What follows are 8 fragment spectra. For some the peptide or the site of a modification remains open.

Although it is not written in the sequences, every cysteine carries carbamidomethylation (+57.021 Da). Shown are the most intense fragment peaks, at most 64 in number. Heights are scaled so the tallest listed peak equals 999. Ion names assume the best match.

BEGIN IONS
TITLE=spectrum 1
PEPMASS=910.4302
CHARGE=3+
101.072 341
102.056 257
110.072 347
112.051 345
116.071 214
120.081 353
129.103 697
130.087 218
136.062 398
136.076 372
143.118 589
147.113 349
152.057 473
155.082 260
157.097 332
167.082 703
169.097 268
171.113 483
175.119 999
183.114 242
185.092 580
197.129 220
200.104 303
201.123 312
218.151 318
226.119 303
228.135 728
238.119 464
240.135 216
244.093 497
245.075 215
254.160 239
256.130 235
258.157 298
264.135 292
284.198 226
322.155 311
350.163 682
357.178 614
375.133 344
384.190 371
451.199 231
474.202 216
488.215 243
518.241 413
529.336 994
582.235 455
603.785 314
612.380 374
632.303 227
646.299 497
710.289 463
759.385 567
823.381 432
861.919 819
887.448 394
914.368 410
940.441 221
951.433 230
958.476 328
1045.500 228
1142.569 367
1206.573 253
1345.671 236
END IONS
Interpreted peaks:
147.113,y1
218.151,y2
529.336,y5
940.441,y8
228.135,b2
357.178,b3
488.215,b4
129.103,y1-H2O
130.087,y1-NH3
201.123,y2-NH3
102.056,Imm-E
Assignment: INEMVADNATNGIISSSATET(+79.97)PTLAK as its M+1 isotope
Confidence: 0.80
Close rivals: INEMVADNATNGIISSSAT(+79.97)ETPTLAK as its M+1 isotope, 0.05
Positional isomers that this scan does not fully resolve.

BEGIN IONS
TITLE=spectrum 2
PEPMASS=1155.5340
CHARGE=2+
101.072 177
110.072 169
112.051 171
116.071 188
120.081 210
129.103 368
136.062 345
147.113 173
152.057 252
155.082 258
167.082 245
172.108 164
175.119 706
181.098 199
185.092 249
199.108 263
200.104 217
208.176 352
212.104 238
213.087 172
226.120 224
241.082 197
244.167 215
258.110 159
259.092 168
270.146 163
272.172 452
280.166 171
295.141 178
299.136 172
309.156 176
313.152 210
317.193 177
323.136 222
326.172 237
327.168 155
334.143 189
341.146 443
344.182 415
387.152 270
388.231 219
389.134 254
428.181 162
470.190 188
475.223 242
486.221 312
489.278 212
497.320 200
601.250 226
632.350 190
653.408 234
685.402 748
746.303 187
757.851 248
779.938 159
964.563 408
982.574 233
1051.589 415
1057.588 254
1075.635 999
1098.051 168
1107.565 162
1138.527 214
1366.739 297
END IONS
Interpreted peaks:
175.119,y1
317.193,y3
388.231,y4
489.278,y5
685.402,y7
200.104,b2
746.303,b8
964.563,y10-H3PO4
1051.589,y11-H3PO4
1366.739,y14-H3PO4
341.146,b4-NH3
428.181,b5-NH3
101.072,a1
172.108,a2
389.134,SDAD internal
Assignment: QASASDADVSDISPLS(+79.97)PVTAAAR as its M+1 isotope
Confidence: 0.60
Close rivals: QASASDADVSDIS(+79.97)PLSPVTAAAR as its M+1 isotope, 0.30
Positional isomers that this scan does not fully resolve.

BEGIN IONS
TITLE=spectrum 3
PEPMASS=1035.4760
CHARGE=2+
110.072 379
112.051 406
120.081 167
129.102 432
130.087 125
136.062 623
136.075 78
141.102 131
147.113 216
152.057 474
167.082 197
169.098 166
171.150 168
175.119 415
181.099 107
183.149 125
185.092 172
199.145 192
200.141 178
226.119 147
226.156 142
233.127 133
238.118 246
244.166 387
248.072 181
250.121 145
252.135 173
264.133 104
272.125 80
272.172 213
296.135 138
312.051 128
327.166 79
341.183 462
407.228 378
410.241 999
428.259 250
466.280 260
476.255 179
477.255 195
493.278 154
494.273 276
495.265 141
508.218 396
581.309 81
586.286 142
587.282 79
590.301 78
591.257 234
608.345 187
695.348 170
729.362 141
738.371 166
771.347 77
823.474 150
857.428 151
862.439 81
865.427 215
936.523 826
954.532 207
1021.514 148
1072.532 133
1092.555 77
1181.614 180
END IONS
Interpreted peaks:
175.119,y1
865.427,y9
1021.514,y11
1092.555,y12
738.371,y16^2
729.362,y16-H2O^2
Assignment: VET(+79.97)PSTPANAGVMSVSGSAAR as its M+1 isotope
Confidence: 0.30
Close rivals: VETPST(+79.97)PANAGVMSVSGSAAR as its M+1 isotope, 0.15; VETPS(+79.97)TPANAGVMSVSGSAAR as its M+1 isotope, 0.05
Positional isomers that this scan does not fully resolve.

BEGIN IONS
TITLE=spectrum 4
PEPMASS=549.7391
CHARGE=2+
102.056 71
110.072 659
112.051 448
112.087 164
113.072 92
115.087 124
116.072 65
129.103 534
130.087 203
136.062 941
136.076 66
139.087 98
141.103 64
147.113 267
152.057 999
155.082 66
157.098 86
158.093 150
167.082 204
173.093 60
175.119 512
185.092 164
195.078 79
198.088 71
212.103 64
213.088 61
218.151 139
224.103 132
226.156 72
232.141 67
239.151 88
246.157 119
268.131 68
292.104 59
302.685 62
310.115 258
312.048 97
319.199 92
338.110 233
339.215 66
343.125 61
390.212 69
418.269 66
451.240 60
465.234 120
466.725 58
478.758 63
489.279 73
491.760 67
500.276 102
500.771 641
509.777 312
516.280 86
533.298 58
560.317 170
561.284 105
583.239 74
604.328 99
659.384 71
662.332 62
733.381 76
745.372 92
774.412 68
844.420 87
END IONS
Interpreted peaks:
147.113,y1
218.151,y2
319.199,y3
418.269,y4
533.298,y5
604.328,y6
733.381,y7
129.103,y1-H2O
130.087,y1-NH3
167.082,b2-H3PO4
268.131,b3-H3PO4
583.239,b6-H3PO4
338.110,a3
102.056,Imm-E
Assignment: S(+79.97)PTEADVTAK
Confidence: 0.75
Close rivals: SPT(+79.97)EADVTAK, 0.10
Positional isomers that this scan does not fully resolve.

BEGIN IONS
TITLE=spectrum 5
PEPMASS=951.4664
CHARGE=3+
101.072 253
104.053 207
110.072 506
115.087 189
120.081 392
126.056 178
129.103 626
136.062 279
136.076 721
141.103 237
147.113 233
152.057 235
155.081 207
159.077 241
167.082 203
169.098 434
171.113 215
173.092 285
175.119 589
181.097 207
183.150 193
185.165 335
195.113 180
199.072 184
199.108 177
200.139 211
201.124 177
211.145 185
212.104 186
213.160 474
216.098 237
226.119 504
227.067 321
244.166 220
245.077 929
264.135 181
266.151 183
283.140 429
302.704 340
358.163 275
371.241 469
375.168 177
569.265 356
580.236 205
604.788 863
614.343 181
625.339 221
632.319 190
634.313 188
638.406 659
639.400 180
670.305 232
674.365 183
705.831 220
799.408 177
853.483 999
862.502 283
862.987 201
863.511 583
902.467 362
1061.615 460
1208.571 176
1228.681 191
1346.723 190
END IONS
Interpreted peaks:
175.119,y1
371.241,y3
638.406,y6
863.511,y8
1061.615,y10
169.098,b2
226.119,b3
569.265,b11^2
1208.571,b12
604.788,b12^2
670.305,b13^2
705.831,b14^2
141.103,a2
283.140,QPG internal
101.072,Imm-Q
104.053,Imm-M
Assignment: PAGQQRPEDSAAMAVTT(+79.97)PTPQPGLPVR
Confidence: 0.70
Close rivals: PAGQQRPEDSAAMAVT(+79.97)TPTPQPGLPVR, 0.20
Positional isomers that this scan does not fully resolve.

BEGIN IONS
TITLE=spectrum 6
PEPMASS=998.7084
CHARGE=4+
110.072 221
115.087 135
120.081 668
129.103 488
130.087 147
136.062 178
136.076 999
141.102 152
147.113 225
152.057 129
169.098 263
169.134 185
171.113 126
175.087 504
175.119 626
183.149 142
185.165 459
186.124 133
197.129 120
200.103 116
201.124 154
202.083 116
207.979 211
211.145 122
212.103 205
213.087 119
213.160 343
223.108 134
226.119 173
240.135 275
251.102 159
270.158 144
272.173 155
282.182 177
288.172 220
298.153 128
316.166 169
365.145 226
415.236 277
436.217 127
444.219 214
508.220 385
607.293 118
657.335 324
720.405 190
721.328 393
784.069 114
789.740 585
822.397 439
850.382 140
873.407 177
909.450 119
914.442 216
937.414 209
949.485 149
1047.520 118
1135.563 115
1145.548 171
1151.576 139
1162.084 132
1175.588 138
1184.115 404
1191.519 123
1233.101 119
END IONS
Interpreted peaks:
175.119,y1
508.220,y4
607.293,y5
721.328,y7
850.382,y8
937.414,y9
251.102,b2
365.145,b3
914.442,b17^2
444.219,y4-CH4SO
657.335,y7-CH4SO
873.407,y9-CH4SO
1191.519,y12-H3PO4
1047.520,b20-NH3^2
223.108,a2
110.072,Imm-H
120.081,Imm-F
136.076,Imm-Y
Assignment: YSNVSFIGAQRPHGTPDPVSAVGSLYS(+79.97)NASEGGVGM(+15.99)ER as its M+2 isotope
Confidence: 0.35
Close rivals: YSNVSFIGAQRPHGTPDPVSAVGSLY(+79.97)SNASEGGVGM(+15.99)ER as its M+2 isotope, 0.25; YSNVSFIGAQRPHGTPDPVS(+79.97)AVGSLYSNASEGGVGM(+15.99)ER as its M+2 isotope, 0.10; YSNVSFIGAQRPHGTPDPVSAVGSLYSNAS(+79.97)EGGVGM(+15.99)ER as its M+2 isotope, 0.05
Positional isomers that this scan does not fully resolve.

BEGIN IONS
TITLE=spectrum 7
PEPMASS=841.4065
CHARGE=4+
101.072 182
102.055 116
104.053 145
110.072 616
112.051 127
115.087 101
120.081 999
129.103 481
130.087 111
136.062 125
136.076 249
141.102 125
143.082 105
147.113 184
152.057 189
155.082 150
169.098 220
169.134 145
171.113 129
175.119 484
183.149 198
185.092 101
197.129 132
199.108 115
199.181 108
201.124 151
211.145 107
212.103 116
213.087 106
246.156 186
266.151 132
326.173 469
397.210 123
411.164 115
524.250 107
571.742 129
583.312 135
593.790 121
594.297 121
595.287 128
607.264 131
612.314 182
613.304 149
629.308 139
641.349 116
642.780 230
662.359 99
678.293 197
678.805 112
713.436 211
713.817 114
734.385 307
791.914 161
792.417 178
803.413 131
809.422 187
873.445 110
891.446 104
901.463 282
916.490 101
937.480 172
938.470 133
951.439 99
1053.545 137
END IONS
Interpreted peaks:
175.119,y1
246.156,y2
734.385,y6
612.314,b6
937.480,b9
803.413,y7-H3PO4
916.490,y8-H3PO4
1053.545,y9-H3PO4
411.164,b4-NH3
524.250,b5-NH3
594.297,b6-H2O
595.287,b6-NH3
101.072,a1
326.173,PLD internal
397.210,APLD internal
102.055,Imm-E
110.072,Imm-H
120.081,Imm-F
136.076,Imm-Y
Assignment: QQNGIAPLDLAAGSFGVSQDLQHLS(+79.97)PVYEAR as its M+1 isotope
Confidence: 0.85
Close rivals: none found
Mods: phosphorylation on S25

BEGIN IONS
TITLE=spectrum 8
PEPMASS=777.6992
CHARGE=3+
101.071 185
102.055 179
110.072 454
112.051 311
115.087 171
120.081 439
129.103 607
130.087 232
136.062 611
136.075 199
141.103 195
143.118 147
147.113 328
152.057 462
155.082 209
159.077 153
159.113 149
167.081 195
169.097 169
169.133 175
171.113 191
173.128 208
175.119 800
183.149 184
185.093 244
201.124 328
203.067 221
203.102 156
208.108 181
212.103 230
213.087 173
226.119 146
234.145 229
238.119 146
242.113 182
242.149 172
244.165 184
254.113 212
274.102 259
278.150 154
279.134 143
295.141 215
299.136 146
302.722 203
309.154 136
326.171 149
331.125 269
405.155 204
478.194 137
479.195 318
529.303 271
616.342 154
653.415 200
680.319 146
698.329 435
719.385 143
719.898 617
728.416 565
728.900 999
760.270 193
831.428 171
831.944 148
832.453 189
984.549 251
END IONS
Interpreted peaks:
147.113,y1
234.145,y2
529.303,y5
616.342,y6
831.428,y8
185.093,b2
129.103,y1-H2O
130.087,y1-NH3
167.081,b2-H2O
254.113,b3-H3PO4
110.072,Imm-H
Assignment: SPS(+79.97)PVRSPVSSSGGHNTSPPTSK as its M+1 isotope
Confidence: 0.35
Close rivals: S(+79.97)PSPVRSPVSSSGGHNTSPPTSK as its M+1 isotope, 0.20; SPSPVRS(+79.97)PVSSSGGHNTSPPTSK as its M+1 isotope, 0.10
Positional isomers that this scan does not fully resolve.

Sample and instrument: Sample source (organism): Neurospora crassa. Peptides were produced with trypsin as the protease. Instrument of acquisition: Q Exactive.